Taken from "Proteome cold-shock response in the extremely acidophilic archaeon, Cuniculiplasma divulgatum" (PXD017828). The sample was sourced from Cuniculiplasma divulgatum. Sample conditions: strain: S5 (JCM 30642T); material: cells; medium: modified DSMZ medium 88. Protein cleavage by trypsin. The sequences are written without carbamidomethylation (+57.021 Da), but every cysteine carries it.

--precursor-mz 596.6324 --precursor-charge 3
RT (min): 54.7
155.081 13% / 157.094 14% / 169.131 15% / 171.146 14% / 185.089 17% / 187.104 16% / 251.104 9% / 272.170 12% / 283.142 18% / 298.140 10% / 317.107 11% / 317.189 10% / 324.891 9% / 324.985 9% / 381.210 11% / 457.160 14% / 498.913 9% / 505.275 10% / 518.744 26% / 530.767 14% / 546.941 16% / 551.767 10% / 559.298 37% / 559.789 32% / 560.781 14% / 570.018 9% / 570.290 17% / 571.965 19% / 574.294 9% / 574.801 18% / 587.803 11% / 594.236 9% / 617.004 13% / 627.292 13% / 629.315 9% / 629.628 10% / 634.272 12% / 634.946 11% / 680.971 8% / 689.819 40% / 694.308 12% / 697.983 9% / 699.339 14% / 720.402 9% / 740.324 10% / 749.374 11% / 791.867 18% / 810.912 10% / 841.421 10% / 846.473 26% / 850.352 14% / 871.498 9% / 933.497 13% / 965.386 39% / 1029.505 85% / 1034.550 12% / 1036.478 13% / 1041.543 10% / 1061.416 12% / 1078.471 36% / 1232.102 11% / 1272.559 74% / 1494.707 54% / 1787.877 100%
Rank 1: YFNETVTSIDSDLKR
Conf.: weak
What each peak is: 283.142 -> a2; 846.473 -> y7; 933.497 -> y8; 1034.550 -> y9; 1787.877 -> prec